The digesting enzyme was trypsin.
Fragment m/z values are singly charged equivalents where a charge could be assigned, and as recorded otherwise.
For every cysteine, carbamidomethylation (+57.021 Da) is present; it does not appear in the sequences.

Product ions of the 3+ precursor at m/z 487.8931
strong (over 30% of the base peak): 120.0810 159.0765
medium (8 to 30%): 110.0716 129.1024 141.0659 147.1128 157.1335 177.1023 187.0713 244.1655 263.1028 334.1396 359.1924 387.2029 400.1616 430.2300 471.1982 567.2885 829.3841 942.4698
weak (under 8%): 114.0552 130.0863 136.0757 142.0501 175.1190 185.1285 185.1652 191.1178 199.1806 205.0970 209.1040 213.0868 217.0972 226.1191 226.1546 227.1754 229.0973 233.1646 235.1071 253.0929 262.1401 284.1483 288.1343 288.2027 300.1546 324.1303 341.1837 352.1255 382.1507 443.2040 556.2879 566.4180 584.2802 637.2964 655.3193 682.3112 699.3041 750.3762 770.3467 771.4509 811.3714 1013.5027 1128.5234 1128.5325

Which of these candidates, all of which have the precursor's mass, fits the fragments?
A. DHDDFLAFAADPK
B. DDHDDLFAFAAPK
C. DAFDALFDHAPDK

Which one? C, DAFDALFDHAPDK. Counting the matched b and y ions gives 5 for A, 2 for B and 13 for C.

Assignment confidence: 99%
Fragment matches:
immonium H 110.0716
immonium F 120.0810
y1-H2O 129.1024
y1-NH3 130.0863
y1 147.1128
internal AL-CO 157.1335
a2 159.0765
internal AL 185.1285
b2 187.0713
internal HA 209.1040
internal PD 213.0868
internal FD-CO 235.1071
internal DH 253.0929
y2 262.1401
internal FD 263.1028
y5++ 284.1483
internal DAL 300.1546
internal DHA 324.1303
b3 334.1396
y3-H2O 341.1837
y3 359.1924
internal FDH 400.1616
y4 430.2300
internal FDHA 471.1982
y5 567.2885
y6 682.3112
y7-H2O 811.3714
y7 829.3841
y8 942.4698
y9 1013.5027
y10 1128.5325